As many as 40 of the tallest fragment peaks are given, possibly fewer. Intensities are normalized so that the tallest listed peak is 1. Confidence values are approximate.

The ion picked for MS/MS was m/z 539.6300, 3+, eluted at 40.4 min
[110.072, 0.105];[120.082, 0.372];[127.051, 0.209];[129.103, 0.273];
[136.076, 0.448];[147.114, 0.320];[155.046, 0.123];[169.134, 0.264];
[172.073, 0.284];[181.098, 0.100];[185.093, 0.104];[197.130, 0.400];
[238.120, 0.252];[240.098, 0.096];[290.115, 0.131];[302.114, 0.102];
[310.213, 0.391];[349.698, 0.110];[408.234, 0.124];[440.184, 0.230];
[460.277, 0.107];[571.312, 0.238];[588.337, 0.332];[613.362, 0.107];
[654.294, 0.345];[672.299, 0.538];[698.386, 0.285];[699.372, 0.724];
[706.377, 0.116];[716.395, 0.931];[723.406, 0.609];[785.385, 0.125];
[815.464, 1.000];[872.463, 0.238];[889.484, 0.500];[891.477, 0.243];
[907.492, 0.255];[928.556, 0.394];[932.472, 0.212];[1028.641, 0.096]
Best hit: GNYGPTVLVQQEALK
Reliability: 99%
Modified residues: none
Monoisotopic mass: 1615.8570 Da
Precursor error: +6.9 ppm
Explained intensity: 60%
Protein match: Branched-chain-amino-acid aminotransferase, mitochondrial (BCAT2, O15382)
Protein's organism: Homo sapiens
Explained peaks:
mz,ion
129.103,y1-H2O
136.076,Imm-Y
147.114,y1
155.046,b2-NH3
172.073,b2
349.698,y6-H2O++
408.234,y7++
460.277,y4
571.312,y5-NH3
588.337,y5
613.362,y11++
672.299,b7-NH3
698.386,y6-H2O
699.372,y6-NH3
716.395,y6
723.406,y13++
785.385,b8-NH3
815.464,y7
928.556,y8

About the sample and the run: The sample material stems from Homo sapiens. Frag. method: HCD.